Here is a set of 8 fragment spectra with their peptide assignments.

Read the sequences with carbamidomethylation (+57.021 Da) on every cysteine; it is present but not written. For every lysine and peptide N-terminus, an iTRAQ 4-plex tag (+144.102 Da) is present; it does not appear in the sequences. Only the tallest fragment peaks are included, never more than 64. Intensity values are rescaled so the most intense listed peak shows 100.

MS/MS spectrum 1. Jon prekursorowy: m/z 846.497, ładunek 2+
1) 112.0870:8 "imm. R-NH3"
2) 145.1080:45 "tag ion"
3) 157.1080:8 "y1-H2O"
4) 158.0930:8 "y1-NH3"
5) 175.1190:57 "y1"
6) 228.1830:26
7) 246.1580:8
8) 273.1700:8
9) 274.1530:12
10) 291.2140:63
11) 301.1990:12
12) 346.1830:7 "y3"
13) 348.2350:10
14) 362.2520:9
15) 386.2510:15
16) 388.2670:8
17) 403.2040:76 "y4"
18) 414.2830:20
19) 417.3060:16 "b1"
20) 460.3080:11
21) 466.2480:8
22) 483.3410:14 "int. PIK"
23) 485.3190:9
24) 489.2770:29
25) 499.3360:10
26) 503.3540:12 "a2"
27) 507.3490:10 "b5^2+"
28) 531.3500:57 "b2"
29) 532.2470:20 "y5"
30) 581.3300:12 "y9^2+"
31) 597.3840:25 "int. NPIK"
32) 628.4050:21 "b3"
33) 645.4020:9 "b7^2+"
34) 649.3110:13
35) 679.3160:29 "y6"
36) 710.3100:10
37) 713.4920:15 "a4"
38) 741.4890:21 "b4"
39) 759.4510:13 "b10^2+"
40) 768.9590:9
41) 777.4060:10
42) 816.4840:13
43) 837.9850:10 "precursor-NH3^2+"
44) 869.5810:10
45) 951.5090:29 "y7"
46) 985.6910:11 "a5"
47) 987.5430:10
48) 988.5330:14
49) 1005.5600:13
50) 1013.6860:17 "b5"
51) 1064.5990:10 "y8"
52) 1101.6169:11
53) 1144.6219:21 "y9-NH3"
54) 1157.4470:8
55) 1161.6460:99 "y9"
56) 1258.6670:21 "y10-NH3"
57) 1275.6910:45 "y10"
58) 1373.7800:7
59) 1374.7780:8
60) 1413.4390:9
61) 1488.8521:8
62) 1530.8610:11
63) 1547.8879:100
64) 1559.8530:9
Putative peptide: KNPIKFEGGNR
Conf.: almost certain, 99%
Mods: only the fixed ones; Elemental formula: C67[13C]9H126N21[15N]3O19; Bonds covered: 9 of 10; Protein: Protein disulfide-isomerase A4 (Pdia4, P08003); Taxon: Mus musculus

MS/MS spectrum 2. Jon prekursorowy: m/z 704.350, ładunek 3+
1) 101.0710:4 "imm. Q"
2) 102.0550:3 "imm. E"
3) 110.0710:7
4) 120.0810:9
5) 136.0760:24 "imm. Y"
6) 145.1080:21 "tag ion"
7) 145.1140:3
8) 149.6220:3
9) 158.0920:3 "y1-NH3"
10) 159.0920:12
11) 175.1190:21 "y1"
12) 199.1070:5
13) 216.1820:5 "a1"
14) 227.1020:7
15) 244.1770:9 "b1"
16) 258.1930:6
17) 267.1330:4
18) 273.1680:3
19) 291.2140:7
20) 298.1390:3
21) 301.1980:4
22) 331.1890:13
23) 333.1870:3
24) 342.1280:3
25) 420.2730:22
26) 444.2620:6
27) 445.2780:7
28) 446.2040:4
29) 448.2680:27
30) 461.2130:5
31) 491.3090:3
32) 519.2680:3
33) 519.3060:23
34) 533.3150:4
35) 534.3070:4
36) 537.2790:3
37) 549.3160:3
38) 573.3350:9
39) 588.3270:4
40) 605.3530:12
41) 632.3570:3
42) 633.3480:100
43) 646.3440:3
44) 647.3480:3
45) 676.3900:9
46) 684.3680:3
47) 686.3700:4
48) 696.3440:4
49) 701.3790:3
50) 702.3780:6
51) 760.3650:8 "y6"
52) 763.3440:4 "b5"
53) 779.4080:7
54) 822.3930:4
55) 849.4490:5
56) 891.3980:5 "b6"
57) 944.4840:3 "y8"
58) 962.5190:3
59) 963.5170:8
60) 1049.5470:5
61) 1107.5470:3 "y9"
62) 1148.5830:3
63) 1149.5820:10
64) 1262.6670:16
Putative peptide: VEM[Oxidation]ENQIYAIPEDIMR
Conf.: highly likely, 90%
Mods: oxidation on M3; Elemental formula: C88[13C]3H147N22[15N]O30S2; Bonds covered: 7 of 15; Protein: Hexokinase-2 (Hk2, O08528); Taxon: Mus musculus

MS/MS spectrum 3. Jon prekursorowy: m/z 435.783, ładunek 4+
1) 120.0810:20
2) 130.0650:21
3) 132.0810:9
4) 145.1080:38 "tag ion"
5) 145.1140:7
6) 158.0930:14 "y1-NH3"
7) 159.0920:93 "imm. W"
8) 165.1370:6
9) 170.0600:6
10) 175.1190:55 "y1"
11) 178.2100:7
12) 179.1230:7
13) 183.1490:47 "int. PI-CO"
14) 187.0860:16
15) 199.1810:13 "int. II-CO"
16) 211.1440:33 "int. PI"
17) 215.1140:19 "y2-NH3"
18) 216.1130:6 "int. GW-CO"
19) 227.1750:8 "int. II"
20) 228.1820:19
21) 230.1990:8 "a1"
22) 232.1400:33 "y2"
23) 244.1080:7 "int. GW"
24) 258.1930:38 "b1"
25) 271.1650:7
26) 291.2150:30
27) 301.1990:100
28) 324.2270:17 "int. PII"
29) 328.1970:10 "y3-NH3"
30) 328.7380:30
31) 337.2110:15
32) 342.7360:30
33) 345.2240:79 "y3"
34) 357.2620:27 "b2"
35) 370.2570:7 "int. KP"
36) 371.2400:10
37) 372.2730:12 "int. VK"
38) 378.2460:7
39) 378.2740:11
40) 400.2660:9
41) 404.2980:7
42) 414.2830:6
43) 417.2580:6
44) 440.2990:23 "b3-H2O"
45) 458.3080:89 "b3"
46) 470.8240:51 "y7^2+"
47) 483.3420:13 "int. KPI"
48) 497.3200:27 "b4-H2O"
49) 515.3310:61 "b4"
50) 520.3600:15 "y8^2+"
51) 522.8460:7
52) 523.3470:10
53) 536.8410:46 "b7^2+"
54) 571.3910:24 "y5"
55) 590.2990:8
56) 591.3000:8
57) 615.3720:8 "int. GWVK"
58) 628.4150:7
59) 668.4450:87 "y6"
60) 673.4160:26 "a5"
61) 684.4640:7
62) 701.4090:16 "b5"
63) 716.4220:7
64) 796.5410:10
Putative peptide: LVTGWVKPIIIGR
Conf.: almost certain, 99%
Mods: only the fixed ones; Elemental formula: C78[13C]6H142N20[15N]2O17; Bonds covered: 11 of 12; Protein: Isocitrate dehydrogenase [NADP] cytoplasmic (Idh1, O88844); Taxon: Mus musculus

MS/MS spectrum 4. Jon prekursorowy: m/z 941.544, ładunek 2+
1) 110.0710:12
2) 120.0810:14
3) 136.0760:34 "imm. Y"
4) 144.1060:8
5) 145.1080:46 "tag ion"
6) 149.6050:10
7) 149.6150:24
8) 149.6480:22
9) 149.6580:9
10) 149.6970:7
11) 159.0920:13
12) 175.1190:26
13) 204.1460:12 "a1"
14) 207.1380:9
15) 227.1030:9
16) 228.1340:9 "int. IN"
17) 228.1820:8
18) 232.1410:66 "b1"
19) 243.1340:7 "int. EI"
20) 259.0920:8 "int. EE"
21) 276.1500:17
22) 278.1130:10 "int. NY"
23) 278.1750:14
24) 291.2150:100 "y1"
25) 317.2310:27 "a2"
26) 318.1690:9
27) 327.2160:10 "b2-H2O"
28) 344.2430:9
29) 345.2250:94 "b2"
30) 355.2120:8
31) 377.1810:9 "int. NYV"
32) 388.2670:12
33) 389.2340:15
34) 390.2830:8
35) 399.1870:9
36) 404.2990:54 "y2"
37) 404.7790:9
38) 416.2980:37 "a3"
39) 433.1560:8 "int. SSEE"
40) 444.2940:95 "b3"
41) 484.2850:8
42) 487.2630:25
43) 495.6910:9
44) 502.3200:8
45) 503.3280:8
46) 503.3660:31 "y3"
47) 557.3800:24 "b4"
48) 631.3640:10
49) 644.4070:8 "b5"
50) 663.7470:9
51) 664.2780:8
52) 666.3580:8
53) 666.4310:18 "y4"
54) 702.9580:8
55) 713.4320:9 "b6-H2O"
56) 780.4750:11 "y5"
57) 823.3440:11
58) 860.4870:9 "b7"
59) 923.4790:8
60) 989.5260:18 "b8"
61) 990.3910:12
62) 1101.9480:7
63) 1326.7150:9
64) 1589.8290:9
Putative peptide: SIVLSSEEINYVIK
Conf.: almost certain, 99%
Mods: only the fixed ones; Elemental formula: C80[13C]6H144N18[15N]2O26; Bonds covered: 12 of 13; Protein: Dihydroxyacetone phosphate acyltransferase (Gnpat, P98192); Taxon: Mus musculus

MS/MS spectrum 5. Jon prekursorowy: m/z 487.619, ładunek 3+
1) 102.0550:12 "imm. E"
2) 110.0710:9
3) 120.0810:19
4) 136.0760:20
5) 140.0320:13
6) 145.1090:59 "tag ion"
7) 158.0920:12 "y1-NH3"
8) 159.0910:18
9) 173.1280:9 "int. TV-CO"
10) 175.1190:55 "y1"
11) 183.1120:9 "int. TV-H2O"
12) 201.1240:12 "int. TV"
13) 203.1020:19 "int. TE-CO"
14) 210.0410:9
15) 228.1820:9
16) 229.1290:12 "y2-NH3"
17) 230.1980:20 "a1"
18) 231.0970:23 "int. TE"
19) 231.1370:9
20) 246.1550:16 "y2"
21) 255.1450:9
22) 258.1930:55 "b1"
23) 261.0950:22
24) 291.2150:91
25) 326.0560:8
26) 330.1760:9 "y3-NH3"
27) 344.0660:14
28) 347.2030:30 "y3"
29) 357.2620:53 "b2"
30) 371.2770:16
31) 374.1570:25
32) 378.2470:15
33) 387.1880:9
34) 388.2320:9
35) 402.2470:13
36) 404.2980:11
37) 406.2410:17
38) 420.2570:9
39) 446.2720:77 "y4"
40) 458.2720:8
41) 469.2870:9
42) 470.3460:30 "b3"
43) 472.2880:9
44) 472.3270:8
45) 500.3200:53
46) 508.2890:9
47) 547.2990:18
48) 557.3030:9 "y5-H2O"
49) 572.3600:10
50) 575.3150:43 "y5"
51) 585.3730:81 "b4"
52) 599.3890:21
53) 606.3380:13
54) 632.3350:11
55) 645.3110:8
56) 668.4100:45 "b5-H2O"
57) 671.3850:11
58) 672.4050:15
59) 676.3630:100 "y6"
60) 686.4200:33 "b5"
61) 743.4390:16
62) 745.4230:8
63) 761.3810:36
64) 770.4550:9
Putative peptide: LVIDTVTEVTAR
Conf.: almost certain, 99%
Mods: only the fixed ones; Elemental formula: C61[13C]3H113N16[15N]O21; Bonds covered: 11 of 11; Protein: Protein chibby homolog 2 (Cby2, Q32MG2); Taxon: Mus musculus

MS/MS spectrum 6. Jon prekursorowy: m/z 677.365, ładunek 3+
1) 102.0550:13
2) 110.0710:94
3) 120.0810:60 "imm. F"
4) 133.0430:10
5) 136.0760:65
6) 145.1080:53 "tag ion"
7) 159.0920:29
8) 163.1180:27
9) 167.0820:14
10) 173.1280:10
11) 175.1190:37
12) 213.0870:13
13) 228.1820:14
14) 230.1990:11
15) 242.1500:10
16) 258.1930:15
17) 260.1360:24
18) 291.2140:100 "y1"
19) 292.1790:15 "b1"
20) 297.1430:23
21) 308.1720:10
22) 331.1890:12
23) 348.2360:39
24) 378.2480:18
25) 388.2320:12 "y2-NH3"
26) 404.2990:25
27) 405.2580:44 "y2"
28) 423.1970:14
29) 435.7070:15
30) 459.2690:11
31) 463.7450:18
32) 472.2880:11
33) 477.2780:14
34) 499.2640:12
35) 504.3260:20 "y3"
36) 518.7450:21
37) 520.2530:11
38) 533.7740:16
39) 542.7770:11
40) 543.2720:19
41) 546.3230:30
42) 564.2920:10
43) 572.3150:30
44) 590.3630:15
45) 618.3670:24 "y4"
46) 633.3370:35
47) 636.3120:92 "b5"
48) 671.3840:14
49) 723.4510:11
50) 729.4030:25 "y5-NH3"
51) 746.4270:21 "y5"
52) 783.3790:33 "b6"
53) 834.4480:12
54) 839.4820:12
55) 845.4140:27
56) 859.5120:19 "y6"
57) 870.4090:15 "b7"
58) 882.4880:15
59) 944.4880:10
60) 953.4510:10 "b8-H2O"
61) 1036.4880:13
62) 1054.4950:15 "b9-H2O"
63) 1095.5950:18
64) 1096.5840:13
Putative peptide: FTAGDFSTTVIQNVNK
Conf.: almost certain, 99%
Mods: only the fixed ones; Elemental formula: C85[13C]6H144N22[15N]2O28; Bonds covered: 10 of 15; Protein: V-type proton ATPase subunit D (Atp6v1d, P57746); Taxon: Mus musculus

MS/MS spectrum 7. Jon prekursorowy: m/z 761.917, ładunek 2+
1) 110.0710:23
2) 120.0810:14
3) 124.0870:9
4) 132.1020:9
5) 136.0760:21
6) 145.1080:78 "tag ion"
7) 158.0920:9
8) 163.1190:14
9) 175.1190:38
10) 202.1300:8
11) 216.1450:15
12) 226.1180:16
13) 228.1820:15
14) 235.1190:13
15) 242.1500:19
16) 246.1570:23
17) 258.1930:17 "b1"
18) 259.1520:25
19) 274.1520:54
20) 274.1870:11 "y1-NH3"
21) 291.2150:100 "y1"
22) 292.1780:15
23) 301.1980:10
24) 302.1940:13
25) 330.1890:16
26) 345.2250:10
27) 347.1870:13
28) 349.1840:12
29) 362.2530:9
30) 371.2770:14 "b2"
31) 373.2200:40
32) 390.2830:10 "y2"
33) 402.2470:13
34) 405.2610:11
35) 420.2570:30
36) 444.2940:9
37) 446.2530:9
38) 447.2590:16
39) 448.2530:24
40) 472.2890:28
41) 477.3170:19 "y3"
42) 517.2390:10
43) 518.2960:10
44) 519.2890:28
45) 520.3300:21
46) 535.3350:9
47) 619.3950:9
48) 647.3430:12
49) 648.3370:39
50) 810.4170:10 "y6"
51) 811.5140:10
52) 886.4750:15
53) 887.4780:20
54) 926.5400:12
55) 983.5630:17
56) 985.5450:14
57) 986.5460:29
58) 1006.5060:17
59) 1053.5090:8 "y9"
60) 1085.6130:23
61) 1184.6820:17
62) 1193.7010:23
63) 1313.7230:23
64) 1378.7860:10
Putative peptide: ILVAGDSMDSVK
Conf.: highly likely, 90%
Mods: only the fixed ones; Elemental formula: C60[13C]6H115N15[15N]2O21S; Bonds covered: 7 of 11; Protein: AP-2 complex subunit alpha-1 (Ap2a1, P17426); Taxon: Mus musculus

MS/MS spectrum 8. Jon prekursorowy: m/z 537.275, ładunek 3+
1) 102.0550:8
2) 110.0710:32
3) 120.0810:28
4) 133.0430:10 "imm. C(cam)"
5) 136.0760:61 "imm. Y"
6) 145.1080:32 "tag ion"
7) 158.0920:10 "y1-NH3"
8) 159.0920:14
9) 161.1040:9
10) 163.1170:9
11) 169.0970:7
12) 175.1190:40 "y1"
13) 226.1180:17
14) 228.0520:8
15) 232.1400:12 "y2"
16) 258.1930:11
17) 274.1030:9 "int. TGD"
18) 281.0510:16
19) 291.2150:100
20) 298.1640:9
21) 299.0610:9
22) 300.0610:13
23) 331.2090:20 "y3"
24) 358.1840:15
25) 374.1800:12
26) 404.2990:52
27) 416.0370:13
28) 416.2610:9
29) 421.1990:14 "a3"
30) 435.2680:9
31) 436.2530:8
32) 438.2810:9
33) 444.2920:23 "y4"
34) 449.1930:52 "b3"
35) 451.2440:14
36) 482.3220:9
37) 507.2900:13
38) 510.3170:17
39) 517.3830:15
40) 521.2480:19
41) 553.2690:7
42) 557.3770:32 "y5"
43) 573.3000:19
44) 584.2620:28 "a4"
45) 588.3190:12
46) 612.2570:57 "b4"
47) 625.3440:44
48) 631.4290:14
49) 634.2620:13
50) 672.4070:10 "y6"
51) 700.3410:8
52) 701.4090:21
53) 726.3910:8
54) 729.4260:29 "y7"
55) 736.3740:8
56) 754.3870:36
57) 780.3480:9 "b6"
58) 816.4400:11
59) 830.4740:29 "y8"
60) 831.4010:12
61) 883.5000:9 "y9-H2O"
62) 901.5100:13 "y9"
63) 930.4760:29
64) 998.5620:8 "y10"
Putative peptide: GSCYPATGDLLVGR
Conf.: almost certain, 99%
Mods: only the fixed ones; Elemental formula: C66[13C]3H112N19[15N]O22S; Bonds covered: 11 of 13; Protein: Laminin subunit beta-2 (Lamb2, Q61292); Taxon: Mus musculus

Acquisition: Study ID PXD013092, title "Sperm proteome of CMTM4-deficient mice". The material is from Mus musculus. Digestion: trypsin. Run on Q Exactive.